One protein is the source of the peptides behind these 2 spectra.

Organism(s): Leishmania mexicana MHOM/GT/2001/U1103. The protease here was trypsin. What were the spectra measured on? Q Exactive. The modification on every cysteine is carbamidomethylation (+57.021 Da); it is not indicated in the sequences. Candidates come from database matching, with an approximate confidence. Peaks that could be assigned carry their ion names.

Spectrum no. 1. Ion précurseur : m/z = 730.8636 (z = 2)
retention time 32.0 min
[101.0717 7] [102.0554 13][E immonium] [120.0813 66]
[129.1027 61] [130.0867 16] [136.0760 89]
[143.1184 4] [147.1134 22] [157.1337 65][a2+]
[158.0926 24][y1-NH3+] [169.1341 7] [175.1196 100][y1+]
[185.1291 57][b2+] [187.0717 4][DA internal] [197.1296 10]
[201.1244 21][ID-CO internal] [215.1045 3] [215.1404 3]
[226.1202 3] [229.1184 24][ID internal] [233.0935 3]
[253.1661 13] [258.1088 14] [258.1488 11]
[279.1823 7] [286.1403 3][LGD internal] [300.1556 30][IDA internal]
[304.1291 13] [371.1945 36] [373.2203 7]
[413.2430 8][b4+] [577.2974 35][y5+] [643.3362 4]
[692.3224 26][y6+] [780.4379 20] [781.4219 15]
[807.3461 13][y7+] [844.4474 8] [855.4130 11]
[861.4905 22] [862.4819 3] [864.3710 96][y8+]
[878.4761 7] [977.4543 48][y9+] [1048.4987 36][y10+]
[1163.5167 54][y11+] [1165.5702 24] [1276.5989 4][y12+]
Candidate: ALIDALGDDTEATR 99%

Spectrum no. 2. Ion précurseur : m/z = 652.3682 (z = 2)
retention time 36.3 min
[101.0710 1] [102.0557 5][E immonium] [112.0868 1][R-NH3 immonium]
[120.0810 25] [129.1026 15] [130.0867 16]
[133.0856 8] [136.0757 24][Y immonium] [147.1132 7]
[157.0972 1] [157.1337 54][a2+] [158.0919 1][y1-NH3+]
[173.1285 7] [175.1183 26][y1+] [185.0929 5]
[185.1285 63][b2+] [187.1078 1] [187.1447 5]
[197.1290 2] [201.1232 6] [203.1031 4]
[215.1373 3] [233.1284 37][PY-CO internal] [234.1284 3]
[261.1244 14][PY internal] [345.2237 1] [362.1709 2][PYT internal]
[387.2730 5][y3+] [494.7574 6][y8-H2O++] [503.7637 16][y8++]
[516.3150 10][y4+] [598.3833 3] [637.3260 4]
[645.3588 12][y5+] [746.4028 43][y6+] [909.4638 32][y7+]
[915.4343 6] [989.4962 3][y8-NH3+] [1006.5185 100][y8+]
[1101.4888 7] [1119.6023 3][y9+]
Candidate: ALLPYTEELVR 99%

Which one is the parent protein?
TOG domain-containing protein (LMXM_18_0820, E9ARL9).